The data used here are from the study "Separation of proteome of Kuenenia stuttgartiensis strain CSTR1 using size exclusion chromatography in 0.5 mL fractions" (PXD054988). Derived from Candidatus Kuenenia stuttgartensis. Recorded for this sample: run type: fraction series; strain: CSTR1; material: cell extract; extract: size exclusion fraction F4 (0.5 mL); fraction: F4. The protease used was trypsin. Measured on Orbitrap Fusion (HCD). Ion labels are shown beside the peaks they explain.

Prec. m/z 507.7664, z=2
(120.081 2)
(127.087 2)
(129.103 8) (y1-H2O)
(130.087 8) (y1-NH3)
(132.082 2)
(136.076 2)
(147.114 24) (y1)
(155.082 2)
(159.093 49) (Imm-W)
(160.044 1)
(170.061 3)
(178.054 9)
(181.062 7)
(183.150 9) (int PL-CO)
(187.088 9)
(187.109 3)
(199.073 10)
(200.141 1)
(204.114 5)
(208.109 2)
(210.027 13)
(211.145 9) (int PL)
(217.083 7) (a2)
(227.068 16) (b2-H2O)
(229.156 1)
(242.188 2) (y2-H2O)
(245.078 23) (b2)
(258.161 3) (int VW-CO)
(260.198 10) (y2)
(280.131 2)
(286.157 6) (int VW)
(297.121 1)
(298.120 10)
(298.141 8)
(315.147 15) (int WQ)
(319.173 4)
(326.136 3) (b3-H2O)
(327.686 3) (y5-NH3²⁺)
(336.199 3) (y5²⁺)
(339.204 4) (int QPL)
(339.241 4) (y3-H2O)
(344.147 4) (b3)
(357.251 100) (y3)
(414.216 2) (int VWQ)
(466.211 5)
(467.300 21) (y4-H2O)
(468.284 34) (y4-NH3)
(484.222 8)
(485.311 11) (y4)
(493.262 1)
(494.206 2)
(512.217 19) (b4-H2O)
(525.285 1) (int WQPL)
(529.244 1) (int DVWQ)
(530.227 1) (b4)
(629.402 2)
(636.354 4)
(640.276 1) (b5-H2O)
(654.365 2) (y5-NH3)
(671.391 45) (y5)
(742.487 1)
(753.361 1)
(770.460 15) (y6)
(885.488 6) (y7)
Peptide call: EDVWQPLK
Posterior probability: 99%
PTMs: none | Formula: C47H71N11O14 | Calculated mass: 1013.5182 Da | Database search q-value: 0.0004 | Protein: Aconitate hydratase A (acnA, Q1Q0V3) | Protein positions: 240-247 | Precursor neutral mass: 1013.518 Da